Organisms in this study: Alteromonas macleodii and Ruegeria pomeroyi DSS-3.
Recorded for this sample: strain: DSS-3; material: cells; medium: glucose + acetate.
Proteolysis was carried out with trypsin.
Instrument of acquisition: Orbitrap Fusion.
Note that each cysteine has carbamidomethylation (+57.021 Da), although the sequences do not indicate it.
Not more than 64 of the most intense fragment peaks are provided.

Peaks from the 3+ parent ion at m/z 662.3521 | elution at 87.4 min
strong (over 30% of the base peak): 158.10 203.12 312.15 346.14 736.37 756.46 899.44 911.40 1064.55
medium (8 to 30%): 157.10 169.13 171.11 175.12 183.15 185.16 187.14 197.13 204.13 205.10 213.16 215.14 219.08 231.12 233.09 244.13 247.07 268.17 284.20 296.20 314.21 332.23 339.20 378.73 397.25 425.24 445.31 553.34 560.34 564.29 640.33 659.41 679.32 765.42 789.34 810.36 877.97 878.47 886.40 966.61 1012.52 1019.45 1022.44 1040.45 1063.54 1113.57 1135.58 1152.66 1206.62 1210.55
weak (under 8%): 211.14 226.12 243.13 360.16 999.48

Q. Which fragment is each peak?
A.
204.13 y2
332.23 y3
445.31 y4
560.34 y5
659.41 y6
756.46 y7
378.73 y7²⁺
966.61 y9
1152.66 y11
877.97 y16²⁺
231.12 b2
346.14 b3
1019.45 b9
203.12 a2
312.15 int(PVD)
360.16 int(DML)
425.24 int(LPVD)
553.34 int(PVDLK)
878.47 y16²⁺ isotope

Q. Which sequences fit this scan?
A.
1) MVDMLDKGEPLPVDLKGK [secure]